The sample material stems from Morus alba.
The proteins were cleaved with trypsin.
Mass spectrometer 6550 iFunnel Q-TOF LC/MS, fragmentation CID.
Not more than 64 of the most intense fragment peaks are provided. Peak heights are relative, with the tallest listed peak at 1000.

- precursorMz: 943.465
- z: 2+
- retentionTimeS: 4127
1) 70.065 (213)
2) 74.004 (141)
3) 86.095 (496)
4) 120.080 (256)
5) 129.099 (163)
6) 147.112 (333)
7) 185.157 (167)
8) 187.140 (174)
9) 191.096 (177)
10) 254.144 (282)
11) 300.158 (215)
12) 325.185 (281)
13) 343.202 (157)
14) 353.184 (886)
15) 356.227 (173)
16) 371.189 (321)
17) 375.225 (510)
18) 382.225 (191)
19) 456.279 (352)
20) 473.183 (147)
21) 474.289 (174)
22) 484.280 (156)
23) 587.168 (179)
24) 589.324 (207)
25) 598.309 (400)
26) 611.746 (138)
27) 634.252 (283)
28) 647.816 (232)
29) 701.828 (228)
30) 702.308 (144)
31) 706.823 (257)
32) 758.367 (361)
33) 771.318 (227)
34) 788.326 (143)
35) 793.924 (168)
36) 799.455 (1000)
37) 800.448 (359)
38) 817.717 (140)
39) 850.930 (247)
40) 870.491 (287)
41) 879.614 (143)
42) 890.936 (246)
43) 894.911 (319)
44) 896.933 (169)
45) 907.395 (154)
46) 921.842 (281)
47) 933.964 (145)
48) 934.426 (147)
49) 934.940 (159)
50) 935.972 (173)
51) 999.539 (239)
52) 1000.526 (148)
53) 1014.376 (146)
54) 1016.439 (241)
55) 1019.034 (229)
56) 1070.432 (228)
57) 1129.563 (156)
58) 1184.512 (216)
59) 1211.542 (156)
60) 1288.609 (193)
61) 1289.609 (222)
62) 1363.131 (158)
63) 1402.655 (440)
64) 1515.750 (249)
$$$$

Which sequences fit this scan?
EGLALNC[+57.0215]EEAPLDVDIK
Probability correct: 99%
Competing matches: none close

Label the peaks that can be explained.
70.065 → P immonium
86.095 → L/I immonium
147.112 → y1+
300.158 → b3+
353.184 → b4-H2O+
371.189 → b4+
375.225 → y3+
456.279 → y4-H2O+
474.289 → y4+
484.280 → b5+
589.324 → y5+
598.309 → b6+
701.828 → y12++
758.367 → y13++
799.455 → y7+
870.491 → y8+
934.940 → parent-NH3++
999.539 → y9+
1016.439 → b9+
1070.432 → b10-NH3+
1184.512 → b11+
1288.609 → y11+
1289.609 → y11+ isotope
1402.655 → y12+
1515.750 → y13+

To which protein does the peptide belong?
11S seed storage protein (L484_018618, W9RVS5, Morus notabilis), residues 186 to 202; number of other genes with the same peptide: 1.

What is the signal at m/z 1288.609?
m/z 1288.609, ion y11+, the last 11 residues (CEEAPLDVDIK), charge 1+.

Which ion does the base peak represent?
The signal at m/z 799.455 is annotated y7+: the last 7 residues (PLDVDIK), charge 1+.